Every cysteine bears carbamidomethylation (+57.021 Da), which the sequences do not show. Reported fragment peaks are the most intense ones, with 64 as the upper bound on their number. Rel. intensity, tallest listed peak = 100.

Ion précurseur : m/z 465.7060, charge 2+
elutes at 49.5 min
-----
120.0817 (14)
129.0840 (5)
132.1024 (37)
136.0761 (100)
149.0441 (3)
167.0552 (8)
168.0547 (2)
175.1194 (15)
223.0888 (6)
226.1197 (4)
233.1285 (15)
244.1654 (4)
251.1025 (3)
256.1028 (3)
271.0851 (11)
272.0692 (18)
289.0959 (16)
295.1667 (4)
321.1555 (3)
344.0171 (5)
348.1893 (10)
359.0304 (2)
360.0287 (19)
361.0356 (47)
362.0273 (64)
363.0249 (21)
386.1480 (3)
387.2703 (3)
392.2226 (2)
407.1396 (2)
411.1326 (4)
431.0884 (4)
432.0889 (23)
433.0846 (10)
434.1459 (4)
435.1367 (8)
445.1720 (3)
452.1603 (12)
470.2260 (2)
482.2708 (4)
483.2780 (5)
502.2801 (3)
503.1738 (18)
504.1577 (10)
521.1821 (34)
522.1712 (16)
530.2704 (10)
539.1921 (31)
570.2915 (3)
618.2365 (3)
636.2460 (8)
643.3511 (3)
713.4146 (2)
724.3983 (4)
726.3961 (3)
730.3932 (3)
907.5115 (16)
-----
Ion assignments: 136.0761 = immonium Y | 132.1024 = y1 | 521.1821 = b4-18 | 539.1921 = b4 | 272.0692 = b2-17 | 289.0959 = b2 | 522.1712 = b4-17 | 452.1603 = b3 | 271.0851 = b2-18 | 636.2460 = b5 | 435.1367 = b3-17 | 411.1326 = internal CYS | 295.1667 = y2 | 434.1459 = b3-18 | 618.2365 = b5-18 | 251.1025 = internal YS | 392.2226 = y3
Possible sequences:
* QCYSPYL	99%
Precursor mass error: +2.3 ppm
Bonds covered: 5 of 6
Protein: Lectin-like protein BA14k (BruAb1_0183, Q57FJ0)
Residues: 123-129

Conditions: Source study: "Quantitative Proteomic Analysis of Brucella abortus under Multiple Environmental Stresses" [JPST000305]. Origin (species): Brucella abortus. Brucella abortus was exposed for 3 h to seven single stresses (serum, nutrient starvation, acid/heat/salt/osmotic, peroxide/nitric oxide, oxygen deficiency, iron limitation, polymyxin B) and a combined multi-stress, then compared with a control grown in tryptic soy broth. Label-free proteomics quantified the proteome changes, with two biological and two technical replicates per condition. Recorded for this sample: strain: 104-M; material: cells. Digestion protease: trypsin. The peptides were measured on Q Exactive.